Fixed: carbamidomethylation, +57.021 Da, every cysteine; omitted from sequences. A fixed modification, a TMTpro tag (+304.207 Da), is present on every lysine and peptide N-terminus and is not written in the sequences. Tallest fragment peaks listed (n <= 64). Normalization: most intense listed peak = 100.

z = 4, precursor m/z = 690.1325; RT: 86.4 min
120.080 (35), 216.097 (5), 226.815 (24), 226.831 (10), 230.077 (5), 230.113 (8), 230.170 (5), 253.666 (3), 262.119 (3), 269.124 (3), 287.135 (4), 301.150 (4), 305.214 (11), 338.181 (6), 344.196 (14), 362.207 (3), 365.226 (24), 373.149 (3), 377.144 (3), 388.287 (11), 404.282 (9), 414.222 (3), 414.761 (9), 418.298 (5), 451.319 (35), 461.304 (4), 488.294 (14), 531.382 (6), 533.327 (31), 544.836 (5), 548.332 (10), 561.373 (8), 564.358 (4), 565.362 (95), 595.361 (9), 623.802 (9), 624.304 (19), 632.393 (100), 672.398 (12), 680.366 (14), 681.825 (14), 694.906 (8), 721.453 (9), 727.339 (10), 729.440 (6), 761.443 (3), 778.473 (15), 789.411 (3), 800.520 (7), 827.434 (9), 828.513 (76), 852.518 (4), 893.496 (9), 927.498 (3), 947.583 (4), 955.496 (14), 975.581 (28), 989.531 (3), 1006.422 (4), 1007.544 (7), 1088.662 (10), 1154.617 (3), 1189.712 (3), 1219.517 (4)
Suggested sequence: VEVPVFLTQASQFNDGGVNK
Confidence: confident
Next best: none
Formula: C112[13C]14H199N27[15N]4O37; Intensity explained: 67%; Bond coverage: 15 of 19; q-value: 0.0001; Source protein: Fused isobutyryl-CoA mutase (icmF, Q6MLZ8); Location: 373-392; Taxon: Bdellovibrio bacteriovorus; Observed mass: 2756.501 Da; Stretches of unproven order: Q9-Q12, G17-V18
Fragment assignments: 120.080 [imm(F)]; 216.097 [int. SQ]; 230.077 [int. ND]; 230.113 [int. TQ]; 262.119 [int. FN]; 269.124 [int. QAS-H2O]; 287.135 [int. QAS]; 301.150 [int. TQA]; 305.214 [tag ion]; 344.196 [int. PVF]; 362.207 [int. FLT]; 377.144 [int. FND]; 404.282 [b1]; 451.319 [y1]; 533.327 [b2]; 548.332 [y2-NH3]; 565.362 [y2]; 632.393 [b3]; 721.453 [y4]; 729.440 [b4]; 761.443 [y5-NH3]; 778.473 [y5]; 800.520 [a5]; 828.513 [b5]; 893.496 [y6]; 947.583 [a6]; 975.581 [b6]; 989.531 [y7-H2O]; 1007.544 [y7]; 1088.662 [b7]; 1154.617 [y8]; 1189.712 [b8]

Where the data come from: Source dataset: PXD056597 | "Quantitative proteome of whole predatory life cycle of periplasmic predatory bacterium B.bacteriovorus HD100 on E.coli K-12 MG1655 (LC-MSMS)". Taxonomy: Bdellovibrio bacteriovorus HD100. The sample: strain: HD100 and K-12 MG1655; material: cell pellet; genotype: wild type; medium: Ca/HEPES buffer. Proteins were digested with trypsin. The mass spectrometer was Orbitrap Fusion Lumos.